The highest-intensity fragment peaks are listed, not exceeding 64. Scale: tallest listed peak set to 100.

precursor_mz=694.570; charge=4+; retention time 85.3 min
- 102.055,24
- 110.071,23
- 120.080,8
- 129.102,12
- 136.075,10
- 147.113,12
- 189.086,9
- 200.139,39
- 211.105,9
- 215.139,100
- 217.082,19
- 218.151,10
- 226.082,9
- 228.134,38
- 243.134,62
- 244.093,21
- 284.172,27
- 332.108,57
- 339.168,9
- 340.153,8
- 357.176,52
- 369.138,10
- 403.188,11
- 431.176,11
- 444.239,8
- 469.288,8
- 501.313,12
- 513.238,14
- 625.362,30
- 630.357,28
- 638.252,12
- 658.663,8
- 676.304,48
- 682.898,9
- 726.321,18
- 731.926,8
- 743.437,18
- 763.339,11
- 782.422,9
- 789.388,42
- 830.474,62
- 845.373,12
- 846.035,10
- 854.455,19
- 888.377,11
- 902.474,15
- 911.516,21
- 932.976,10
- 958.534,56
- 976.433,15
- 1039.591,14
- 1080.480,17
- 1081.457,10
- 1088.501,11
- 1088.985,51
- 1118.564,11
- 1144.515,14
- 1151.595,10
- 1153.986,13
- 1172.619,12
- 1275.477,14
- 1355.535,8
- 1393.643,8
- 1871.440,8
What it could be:
#1 LENLEPEHEYKC[Carbamidomethyl]DSEILYNN[Deamidated]HK (about even, 50%)
#2 LENLEPEHEYKC[Carbamidomethyl]DSEILYN[Deamidated]NHK (less likely, 35%)
Too few site-determining ions to place the modification firmly.
Taxon: Homo sapiens
Neutral mass: 2774.251 Da
What each peak is under the best match: a2 = 215.139; b2 = 243.134; int DSE = 332.108; b3 = 357.176; y17^2 = 1088.985; y5 = 676.304; y6 = 789.388; int NL-CO = 200.139; int NL = 228.134; y2 = 284.172; imm. E = 102.055; imm. H = 110.071; int EN = 244.093; int SE = 217.082; y17^3 = 726.321; y17-NH3^2 = 1080.480; y7 = 902.474; y4 = 513.238; y1-H2O = 129.102; y1 = 147.113; b12-NH3^2 = 763.339; imm. Y = 136.075; int EN-H2O = 226.082; int SE-CO = 189.086; b3-H2O = 339.168; b3-NH3 = 340.153

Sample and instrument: This sample is of Homo sapiens origin. Cleaved with trypsin. Fragmentation type: HCD.